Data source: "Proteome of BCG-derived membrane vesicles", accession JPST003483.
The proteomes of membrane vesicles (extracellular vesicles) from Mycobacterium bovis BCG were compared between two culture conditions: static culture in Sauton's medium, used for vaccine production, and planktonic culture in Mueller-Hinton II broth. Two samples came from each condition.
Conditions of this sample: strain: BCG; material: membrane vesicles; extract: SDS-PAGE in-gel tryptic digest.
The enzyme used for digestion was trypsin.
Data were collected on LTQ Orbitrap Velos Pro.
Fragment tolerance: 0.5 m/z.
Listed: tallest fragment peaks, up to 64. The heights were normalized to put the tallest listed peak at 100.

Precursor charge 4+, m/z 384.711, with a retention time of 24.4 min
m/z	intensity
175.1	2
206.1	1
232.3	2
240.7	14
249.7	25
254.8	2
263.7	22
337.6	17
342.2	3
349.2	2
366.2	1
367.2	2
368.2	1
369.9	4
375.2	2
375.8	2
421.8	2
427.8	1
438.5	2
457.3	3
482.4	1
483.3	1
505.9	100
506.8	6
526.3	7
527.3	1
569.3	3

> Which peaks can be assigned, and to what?
175.1: y(1); 457.3: y(7) 2+; 505.9: y(8) 2+; 337.6: y(8) 3+; 342.2: b(3); 526.3: b(5); 263.7: b(5) 2+; 527.3: b(5) iso1

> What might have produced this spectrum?
ARNPSPALDRPWR, 98%

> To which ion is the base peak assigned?
Ion: y(8) 2+. m/z: 505.9. Corresponds to the last 8 residues (PALDRPWR), charge 2+.

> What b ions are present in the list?
b3 and b5.

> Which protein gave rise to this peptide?
Hydrolase (cocE_1, A0A045ISS9), residues 2 to 14.